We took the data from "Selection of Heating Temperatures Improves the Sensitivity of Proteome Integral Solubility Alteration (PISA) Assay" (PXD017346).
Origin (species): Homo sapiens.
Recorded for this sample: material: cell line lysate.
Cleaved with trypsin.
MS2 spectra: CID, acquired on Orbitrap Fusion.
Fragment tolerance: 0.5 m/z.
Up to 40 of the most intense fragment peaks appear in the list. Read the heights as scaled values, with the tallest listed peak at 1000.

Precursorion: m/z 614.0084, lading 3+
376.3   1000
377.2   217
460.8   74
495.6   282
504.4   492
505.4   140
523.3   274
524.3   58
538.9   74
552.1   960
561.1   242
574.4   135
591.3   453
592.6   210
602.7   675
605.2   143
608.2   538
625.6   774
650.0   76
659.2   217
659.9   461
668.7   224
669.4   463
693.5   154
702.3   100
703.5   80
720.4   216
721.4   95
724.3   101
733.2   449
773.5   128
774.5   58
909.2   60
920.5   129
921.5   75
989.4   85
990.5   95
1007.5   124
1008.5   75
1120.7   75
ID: [TMT6plex]-VDSLEFSLESQK[TMT6plex]
ID confidence: almost certain, 99%
Elemental formula: C76[13C]8H136N16[15N]2O27
Precursor error: +0.1 ppm
Backbone bonds with an ion: 6 of 11
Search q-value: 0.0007
Protein match: Centromere protein F (CENPF, P49454)
Residues: 832-843
Taxon: Homo sapiens
Precursor neutral mass: 1839.003 Da
Order not shown by the fragments: V1-E5, F6-S7
Ions assigned: [(376.3, "y1"), (377.2, "y1 13C"), (504.4, "y2"), (505.4, "y2 13C"), (561.1, "b8²⁺"), (574.4, "y3-NH3"), (591.3, "y3"), (608.2, "prec-H2O³⁺"), (625.6, "b9²⁺"), (659.9, "b10-H2O²⁺"), (668.7, "b10²⁺"), (720.4, "y4"), (721.4, "y4 13C"), (733.2, "b11²⁺"), (773.5, "b5"), (774.5, "b5 13C"), (920.5, "y6 or b6"), (1007.5, "b7"), (1008.5, "b7 13C"), (1120.7, "b8")]